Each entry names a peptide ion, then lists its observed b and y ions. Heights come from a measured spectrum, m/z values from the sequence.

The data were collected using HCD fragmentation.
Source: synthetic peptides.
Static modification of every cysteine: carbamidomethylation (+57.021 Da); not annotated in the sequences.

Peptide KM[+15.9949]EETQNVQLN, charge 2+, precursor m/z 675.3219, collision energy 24
133.061 (25) y1+
246.145 (68) y2+
276.138 (4) b2+
374.203 (43) y3+
382.168 (2) b6++
405.180 (5) b3+
439.190 (33) b7++
473.272 (5) y4+
488.724 (78) b8++
534.223 (14) b4+
552.753 (90) b9++
587.315 (7) y5+
609.295 (100) b10++
635.271 (12) b5+
715.373 (3) y6+
763.329 (23) b6+
816.421 (4) y7+
877.372 (37) b7+
976.440 (83) b8+
1104.499 (77) b9+
1217.583 (6) b10+

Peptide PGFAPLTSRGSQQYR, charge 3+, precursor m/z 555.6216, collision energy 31
155.081 (25) b2+
175.119 (7) y1+
302.150 (25) b3+
373.187 (13) b4+
491.247 (1) y8++
541.771 (4) y9++
598.313 (4) y10++
646.839 (100) y11++
682.357 (40) y12++
738.353 (2) y6+
755.892 (37) y13++
784.402 (89) y14++

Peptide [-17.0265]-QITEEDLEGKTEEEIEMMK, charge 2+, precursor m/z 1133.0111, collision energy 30
147.113 (33) y1+
278.153 (63) y2+
326.171 (29) b3+
409.194 (56) y3+
455.214 (41) b4+
538.236 (50) y4+
584.256 (39) b5+
651.320 (31) y5+
662.810 (16) y11++
699.283 (77) b6+
743.333 (9) b13++
780.363 (21) y6+
783.873 (29) y13++
807.854 (14) b14++
812.367 (33) b7+
841.387 (35) y14++
905.908 (26) y15++
909.406 (21) y7+
941.410 (18) b8+
970.429 (16) y16++
1020.953 (21) y17++
1038.448 (19) y8+
1139.496 (67) y9+
1227.574 (18) b11+
1267.591 (21) y10+
1324.612 (100) y11+
1453.655 (46) y12+
1485.659 (14) b13+
1681.766 (18) y14+

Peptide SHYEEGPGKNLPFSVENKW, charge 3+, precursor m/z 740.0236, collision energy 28
205.097 (16) y1+
225.098 (100) b2+
333.192 (12) y2+
388.162 (28) b3+
447.235 (12) y3+
493.222 (7) b9++
503.753 (23) y8++
517.204 (14) b4+
550.244 (31) b10++
576.278 (10) y4+
606.786 (45) b11++
646.247 (19) b5+
655.312 (5) b12++
675.346 (5) y5+
681.364 (1) y11++
703.268 (17) b6+
728.846 (8) b13++
758.401 (6) y13++
762.378 (12) y6+
772.362 (8) b14++
786.912 (12) y14++
800.321 (1) b7+
821.897 (6) b15++
851.433 (6) y15++
857.342 (12) b8+
886.418 (8) b16++
909.446 (7) y7+
915.955 (9) y16++
943.439 (5) b17++
985.437 (11) b9+
997.486 (32) y17++
1006.499 (62) y8+
1007.487 (26) b18++
1099.480 (3) b10+
1119.583 (5) y9+
1212.564 (13) b11+
1233.626 (6) y10+

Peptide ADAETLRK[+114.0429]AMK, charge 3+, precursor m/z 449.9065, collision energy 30
147.113 (12) y1+
187.071 (21) b2+
258.108 (2) b3+
278.153 (9) y2+
349.190 (2) y3+
430.760 (3) y6++
481.284 (24) y7++
545.805 (20) y8++
581.324 (100) y9++
591.328 (1) y4+
638.838 (87) y10++
747.429 (3) y5+
860.513 (2) y6+
961.561 (4) y7+
999.522 (3) b8+

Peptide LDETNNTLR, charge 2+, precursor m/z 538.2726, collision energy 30
175.119 (22) y1+
229.118 (69) b2+
288.203 (16) y2+
309.172 (2) y5++
358.161 (14) b3+
359.696 (2) y6++
389.251 (16) y3+
459.209 (2) b4+
503.294 (23) y4+
617.337 (55) y5+
718.384 (79) y6+
847.427 (100) y7+
962.454 (100) y8+

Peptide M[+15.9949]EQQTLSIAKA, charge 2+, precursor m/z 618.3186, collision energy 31
218.150 (100) y2+
277.085 (64) b2+
289.187 (90) y3+
402.271 (33) y4+
405.144 (63) b3+
480.280 (6) y9++
489.303 (87) y5+
533.202 (25) b4+
602.387 (44) y6+
634.250 (20) b5+
703.435 (75) y7+
747.334 (11) b6+
831.493 (74) y8+
834.366 (11) b7+
947.450 (5) b8+
959.552 (79) y9+
1018.487 (6) b9+
1088.595 (26) y10+

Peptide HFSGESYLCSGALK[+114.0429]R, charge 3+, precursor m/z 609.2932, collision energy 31
175.119 (19) y1+
285.135 (22) b2+
329.703 (5) y5++
417.257 (16) y2+
453.235 (10) y7++
530.341 (22) y3+
558.231 (16) b5+
601.378 (20) y4+
645.263 (48) b6+
658.399 (57) y5+
745.432 (100) y6+
808.326 (68) b7+
905.462 (88) y7+
921.410 (29) b8+
1018.546 (12) y8+